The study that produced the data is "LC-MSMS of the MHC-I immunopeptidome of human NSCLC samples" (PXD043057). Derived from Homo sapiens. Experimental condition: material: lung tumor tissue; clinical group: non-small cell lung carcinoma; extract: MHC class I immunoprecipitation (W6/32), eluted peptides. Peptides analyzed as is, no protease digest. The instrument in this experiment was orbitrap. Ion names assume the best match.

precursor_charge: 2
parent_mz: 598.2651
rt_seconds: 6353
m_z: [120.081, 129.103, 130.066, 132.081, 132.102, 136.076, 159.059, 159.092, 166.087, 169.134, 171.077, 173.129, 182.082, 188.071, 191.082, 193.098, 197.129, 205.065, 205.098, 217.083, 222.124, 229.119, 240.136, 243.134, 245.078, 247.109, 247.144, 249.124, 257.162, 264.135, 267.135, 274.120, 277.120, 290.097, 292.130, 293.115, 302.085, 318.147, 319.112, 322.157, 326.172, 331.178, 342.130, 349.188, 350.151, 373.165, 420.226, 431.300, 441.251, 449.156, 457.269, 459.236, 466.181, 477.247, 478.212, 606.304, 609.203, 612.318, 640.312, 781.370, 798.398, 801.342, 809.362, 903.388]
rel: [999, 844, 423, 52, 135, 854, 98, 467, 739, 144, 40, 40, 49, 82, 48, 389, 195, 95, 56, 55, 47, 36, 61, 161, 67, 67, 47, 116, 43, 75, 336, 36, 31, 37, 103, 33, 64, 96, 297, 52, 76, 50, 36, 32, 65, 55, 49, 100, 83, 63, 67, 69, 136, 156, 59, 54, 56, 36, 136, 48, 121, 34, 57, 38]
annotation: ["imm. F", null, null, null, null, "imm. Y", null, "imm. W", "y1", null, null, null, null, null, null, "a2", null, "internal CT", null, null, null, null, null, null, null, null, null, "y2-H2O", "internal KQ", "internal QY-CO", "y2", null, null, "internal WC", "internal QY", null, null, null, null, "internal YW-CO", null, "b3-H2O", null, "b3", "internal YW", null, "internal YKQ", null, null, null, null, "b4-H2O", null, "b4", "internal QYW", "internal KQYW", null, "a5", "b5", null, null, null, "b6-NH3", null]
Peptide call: GYKQYWCTF
Confidence: secure
Other candidates: none
Molecular formula: C58H74N12O14S; Calculated mass: 1194.5168 Da; Bonds covered: 5 of 8; Protein's organism: Homo sapiens; Observed mass: 1194.516 Da; Residues the ladder does not order: G1-K3, W6-C7